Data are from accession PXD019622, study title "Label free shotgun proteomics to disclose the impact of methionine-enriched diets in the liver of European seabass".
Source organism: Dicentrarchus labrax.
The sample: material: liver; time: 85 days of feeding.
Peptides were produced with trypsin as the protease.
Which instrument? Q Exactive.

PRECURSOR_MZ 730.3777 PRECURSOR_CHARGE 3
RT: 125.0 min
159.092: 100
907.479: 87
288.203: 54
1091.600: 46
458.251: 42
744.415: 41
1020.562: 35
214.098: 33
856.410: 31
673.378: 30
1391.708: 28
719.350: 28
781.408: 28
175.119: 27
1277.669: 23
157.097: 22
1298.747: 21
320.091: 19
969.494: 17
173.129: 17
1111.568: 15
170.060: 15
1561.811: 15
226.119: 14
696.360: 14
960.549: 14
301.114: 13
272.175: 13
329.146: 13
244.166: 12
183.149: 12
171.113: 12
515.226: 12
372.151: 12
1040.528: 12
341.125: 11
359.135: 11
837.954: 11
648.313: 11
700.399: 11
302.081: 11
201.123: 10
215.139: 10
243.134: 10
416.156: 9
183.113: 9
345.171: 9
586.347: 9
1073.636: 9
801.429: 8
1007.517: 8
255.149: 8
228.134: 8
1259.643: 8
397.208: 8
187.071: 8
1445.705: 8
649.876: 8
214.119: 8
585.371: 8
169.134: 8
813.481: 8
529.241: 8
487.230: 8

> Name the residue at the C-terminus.
That is arginine (R).

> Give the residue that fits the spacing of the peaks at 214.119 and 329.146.
The gap equals 115.027 and corresponds to aspartate (D), which has a residue mass of 115.027.

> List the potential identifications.
- GVGDWLGINGEAIYASKPWR | 99%

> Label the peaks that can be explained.
175.119 is y1 +R, 458.251 is y3 +PW, 586.347 is y4 +K, 673.378 is y5 +S, 744.415 is y6 +A, 907.479 is y7 +Y, 1020.562 is y8 +I, 1091.600 is y9 +A, 1277.669 is y11 +GE, 1391.708 is y12 +N, 696.360 is y12²⁺, 1561.811 is y14 +GI, 781.408 is y14²⁺, 837.954 is y15²⁺ +L, 157.097 is b2 +GV, 214.119 is b3 +G, 329.146 is b4 +D, 515.226 is b5 +W, 1445.705 is b14, 1259.643 is y11-H2O, 487.230 is a5, 171.113 is internal LG, 187.071 is internal GE, 228.134 is internal IN, 301.114 is internal NGE, 359.135 is internal GDW, 372.151 is internal NGEA, 159.092 is Imm-W

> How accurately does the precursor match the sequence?
Against the calculated m/z of 730.3761, the error is +2.2 ppm.

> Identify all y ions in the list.
y1, y3, y4, y5, y6, y7, y8, y9, y11, y12, y14 and y15.

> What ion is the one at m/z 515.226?
m/z 515.226 = b5; the first 5 residues (GVGDW), charge 1+.

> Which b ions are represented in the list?
b2, b3, b4, b5 and b14.